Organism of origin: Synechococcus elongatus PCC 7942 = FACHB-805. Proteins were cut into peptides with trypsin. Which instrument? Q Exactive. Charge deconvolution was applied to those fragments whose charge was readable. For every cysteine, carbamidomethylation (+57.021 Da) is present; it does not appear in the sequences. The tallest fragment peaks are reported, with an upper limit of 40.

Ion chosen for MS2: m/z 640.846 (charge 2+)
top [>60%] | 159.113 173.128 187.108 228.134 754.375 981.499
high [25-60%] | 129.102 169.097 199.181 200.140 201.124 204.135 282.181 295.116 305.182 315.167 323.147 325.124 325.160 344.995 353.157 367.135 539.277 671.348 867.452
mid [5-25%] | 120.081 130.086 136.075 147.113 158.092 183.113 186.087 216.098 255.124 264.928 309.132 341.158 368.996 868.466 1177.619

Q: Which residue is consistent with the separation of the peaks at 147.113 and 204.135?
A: Spacing 57.022 -> glycine (G), residue mass 57.021.

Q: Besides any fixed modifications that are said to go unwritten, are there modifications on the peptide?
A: No modification to report.

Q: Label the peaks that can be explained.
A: 147.113 is y1+; 204.135 is y2+; 305.182 is y3+; 539.277 is y5+; 754.375 is y7+; 867.452 is y8+; 981.499 is y9+; 187.108 is b2+; 129.102 is y1-H2O+; 130.086 is y1-NH3+; 169.097 is b2-H2O+; 282.181 is b3-H2O+; 159.113 is a2+; 173.128 is internal-SL-CO; 183.113 is internal-SL-H2O; 200.140 is internal-LN-CO; 201.124 is internal-SL; 216.098 is internal-NT; 228.134 is internal-LN; 315.167 is internal-SLN; 120.081 is imm F

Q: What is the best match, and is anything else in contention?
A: VSLNLNTSFTGK, probability 99%

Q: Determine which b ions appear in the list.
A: b2.

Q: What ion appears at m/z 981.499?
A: What appears at m/z 981.499 is y9+, namely the last 9 residues (NLNTSFTGK), charge 1+.